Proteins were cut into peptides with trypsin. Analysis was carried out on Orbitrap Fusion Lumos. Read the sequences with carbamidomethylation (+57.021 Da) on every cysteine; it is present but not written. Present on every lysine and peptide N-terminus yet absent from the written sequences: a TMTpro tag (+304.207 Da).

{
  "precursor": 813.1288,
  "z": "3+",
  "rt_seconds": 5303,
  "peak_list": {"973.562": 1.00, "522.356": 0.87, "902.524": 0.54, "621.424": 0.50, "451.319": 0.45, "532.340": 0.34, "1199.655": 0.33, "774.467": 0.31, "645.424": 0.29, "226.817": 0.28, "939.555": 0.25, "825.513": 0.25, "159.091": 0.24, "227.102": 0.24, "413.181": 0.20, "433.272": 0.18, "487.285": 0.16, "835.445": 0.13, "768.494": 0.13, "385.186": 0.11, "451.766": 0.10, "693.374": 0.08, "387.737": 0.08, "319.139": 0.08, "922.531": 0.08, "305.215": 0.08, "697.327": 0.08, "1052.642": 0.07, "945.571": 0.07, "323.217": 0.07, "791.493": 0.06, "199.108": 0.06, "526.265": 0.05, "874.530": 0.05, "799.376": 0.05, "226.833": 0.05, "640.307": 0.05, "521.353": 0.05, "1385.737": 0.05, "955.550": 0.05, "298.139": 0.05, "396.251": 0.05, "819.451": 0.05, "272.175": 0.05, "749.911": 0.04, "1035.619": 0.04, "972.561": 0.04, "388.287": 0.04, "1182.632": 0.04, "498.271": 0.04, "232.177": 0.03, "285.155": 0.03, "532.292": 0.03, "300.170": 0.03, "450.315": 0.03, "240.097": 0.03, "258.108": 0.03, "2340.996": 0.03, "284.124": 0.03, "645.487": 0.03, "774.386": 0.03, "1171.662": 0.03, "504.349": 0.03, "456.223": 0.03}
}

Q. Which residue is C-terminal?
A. K (lysine).

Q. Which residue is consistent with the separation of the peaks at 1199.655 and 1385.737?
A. The two peaks differ by 186.082; this matches tryptophan (W), residue mass 186.079.

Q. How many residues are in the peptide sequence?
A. A total of 16 residues.

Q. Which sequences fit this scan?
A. QVLEQAPEWLNGFVAK
Confidence: 99%

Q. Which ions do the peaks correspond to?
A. 159.091 [immonium W]; 199.108 [internal PE-28]; 227.102 [internal PE]; 240.097 [internal EQ-18]; 258.108 [internal EQ]; 272.175 [internal WL-28]; 285.155 [internal LNG]; 298.139 [internal APE]; 300.170 [internal WL]; 305.215 [whole tag]; 319.139 [internal NGF]; 413.181 [internal PEW]; 433.272 [b1]; 451.319 [y1]; 504.349 [a2]; 522.356 [y2]; 526.265 [internal PEWL]; 532.340 [b2]; 621.424 [y3]; 640.307 [internal PEWLN]; 645.424 [b3]; 697.327 [internal PEWLNG]; 768.494 [y4]; 774.467 [b4]; 825.513 [y5]; 874.530 [a5]; 902.524 [b5]; 922.531 [y6-17]; 939.555 [y6]; 945.571 [a6]; 955.550 [b6-18]; 973.562 [b6]; 1035.619 [y7-17]; 1052.642 [y7]; 1171.662 [a8]; 1182.632 [b8-17]; 1199.655 [b8]; 1385.737 [b9]

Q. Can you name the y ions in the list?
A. y1, y2, y3, y4, y5, y6 and y7.